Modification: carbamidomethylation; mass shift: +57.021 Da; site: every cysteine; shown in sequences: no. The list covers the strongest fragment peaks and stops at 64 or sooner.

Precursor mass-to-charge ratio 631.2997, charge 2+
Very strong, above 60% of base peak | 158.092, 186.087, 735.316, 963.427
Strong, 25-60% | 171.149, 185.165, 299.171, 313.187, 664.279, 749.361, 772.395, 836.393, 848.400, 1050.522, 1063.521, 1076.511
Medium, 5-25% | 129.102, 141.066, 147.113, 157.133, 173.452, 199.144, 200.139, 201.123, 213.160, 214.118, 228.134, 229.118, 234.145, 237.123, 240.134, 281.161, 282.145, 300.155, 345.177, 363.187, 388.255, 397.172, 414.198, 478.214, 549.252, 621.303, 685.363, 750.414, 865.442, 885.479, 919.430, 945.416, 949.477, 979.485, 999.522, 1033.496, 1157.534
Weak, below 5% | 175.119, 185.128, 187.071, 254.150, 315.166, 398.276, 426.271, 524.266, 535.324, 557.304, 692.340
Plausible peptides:
1. NALDLADADESK (near certain)
Modifications: none
Formula: C51H84N14O23
Monoisotopic mass: 1260.5834 Da
Precursor mass error: +1.2 ppm
Bond coverage: 10 of 11
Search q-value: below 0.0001
Neutral mass: 1260.585 Da
Residues the ladder does not order: N1-A2
Assigned peaks: y1 147.113 | y2 234.145 | y3 363.187 | y4 478.214 | y5 549.252 | y6 664.279 | y7 735.316 | y8 848.400 | y9 963.427 | y10 1076.511 | b2 186.087 | b3 299.171 | b4 414.198 | y1-H2O 129.102 | y3-H2O 345.177 | y9-H2O 945.416 | b3-H2O 281.161 | b3-NH3 282.145 | b4-NH3 397.172 | a2 158.092 | AL-CO internal 157.133 | AL internal 185.128 | AD internal 187.071 | LD-CO internal 201.123 | LD internal 229.118 | ALD internal 300.155
Further peaks fit a co-eluting peptide: VVNLSGAGM[Oxidation]LER, charge 2, m/z 631.33; its peaks: y1 175.119 | b2 199.144 | b3 313.187 | b4 426.271 | y5 621.303 | y6 692.340 | y7 749.361 | y8 836.393 | y9 949.477 | y10 1063.521

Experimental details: The study's record names Sulfurospirillum multivorans and Sulfurospirillum cavolei NBRC 109482. Sample conditions: material: cells; extract: crude extract, short SDS gel cleanup. Proteolysis was carried out with trypsin. Spectra were recorded on Orbitrap Fusion using HCD fragmentation.